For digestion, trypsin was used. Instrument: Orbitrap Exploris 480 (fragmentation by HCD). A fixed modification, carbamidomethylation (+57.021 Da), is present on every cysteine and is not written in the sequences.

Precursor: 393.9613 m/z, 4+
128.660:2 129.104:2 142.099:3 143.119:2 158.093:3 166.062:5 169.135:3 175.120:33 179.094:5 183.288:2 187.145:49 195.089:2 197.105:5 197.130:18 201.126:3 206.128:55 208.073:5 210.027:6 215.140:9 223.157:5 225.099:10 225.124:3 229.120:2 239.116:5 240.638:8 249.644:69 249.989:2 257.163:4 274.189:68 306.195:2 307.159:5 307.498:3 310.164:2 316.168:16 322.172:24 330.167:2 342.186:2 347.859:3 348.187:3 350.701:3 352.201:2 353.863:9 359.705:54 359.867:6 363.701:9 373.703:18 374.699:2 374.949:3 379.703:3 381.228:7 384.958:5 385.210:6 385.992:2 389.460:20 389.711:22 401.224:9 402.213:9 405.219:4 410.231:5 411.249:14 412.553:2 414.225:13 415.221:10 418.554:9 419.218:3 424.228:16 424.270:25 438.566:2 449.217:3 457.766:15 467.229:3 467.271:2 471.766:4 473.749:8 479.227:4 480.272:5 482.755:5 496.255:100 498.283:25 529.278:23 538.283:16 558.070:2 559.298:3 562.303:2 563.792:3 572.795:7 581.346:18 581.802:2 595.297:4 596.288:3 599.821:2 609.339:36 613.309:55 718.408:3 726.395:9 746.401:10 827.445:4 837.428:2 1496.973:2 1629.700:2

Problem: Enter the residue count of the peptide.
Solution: The peptide has 13 residues.

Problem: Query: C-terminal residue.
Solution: R = arginine.

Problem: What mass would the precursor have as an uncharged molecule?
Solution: With 1.00728 as the proton mass, (m/z − 1.00728) × 4 = 1571.816 Da.

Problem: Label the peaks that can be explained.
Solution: 158.093 = y1-NH3; 175.120 = y1; 187.145 = int(TL-CO); 197.105 = int(SH-CO); 197.130 = a2; 201.126 = int(DL-CO); 206.128 = y3++; 215.140 = int(TL); 225.099 = int(SH); 225.124 = b2; 229.120 = int(DL); 239.116 = int(HT); 240.638 = y4-H2O++; 249.644 = y4++; 257.163 = y2-NH3; 274.189 = y2; 307.159 = y5++; 322.172 = y8+++; 330.167 = int(TLD); 352.201 = int(LHT); 359.867 = y9+++; 363.701 = y6++; 373.703 = b6++; 381.228 = b3; 389.460 = p-H2O++++; 389.711 = p-NH3++++; 405.219 = y7-H2O++; 411.249 = y3; 414.225 = y7++; 415.221 = b7-H2O++; 424.228 = b7++; 467.229 = int(DLHT); 471.766 = b8-H2O++; 473.749 = y8-H2O++; 479.227 = b4-NH3; 480.272 = y4-H2O; 482.755 = y8++; 496.255 = b4; 498.283 = y4; 529.278 = b9-H2O++; 538.283 = b9++; 572.795 = b10-H2O++; 581.346 = a5; 581.802 = b10++; 595.297 = y5-H2O; 596.288 = y5-NH3; 609.339 = b5; 613.309 = y5; 718.408 = a6; 726.395 = y6; 746.401 = b6; 827.445 = y7

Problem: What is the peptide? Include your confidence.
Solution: [-17.0265]-QLRDLHTLDSHVR (confidence 99%)